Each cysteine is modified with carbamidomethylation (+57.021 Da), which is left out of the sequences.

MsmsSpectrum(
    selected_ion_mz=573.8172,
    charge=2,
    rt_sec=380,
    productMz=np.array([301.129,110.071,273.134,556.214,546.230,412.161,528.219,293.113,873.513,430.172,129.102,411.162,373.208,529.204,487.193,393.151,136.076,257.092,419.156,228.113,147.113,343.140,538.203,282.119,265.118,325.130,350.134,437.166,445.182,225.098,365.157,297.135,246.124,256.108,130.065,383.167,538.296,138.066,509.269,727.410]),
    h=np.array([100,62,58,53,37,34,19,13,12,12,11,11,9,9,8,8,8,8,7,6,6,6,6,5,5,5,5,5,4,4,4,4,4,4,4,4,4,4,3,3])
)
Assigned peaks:
| m/z | ion |
|---|---|
| 129.102 | y(1)-H2O |
| 147.113 | y(1) |
| 246.124 | a(2) |
| 256.108 | b(2)-H2O |
| 538.296 | y(9) 2+ |
| 873.513 | y(8) |
Top hit: AW(+15.99)GGKKENLK [uncertain, 40%]

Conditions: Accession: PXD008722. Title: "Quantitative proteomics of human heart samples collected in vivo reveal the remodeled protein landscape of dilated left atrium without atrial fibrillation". The biological source of the sample is Homo sapiens. Recorded for this sample: material: right atrium biopsy; clinical group: mitral valve regurgitation; fraction: 9. The peptides result from digestion with trypsin. Fragmentation: HCD; instrument: Q Exactive.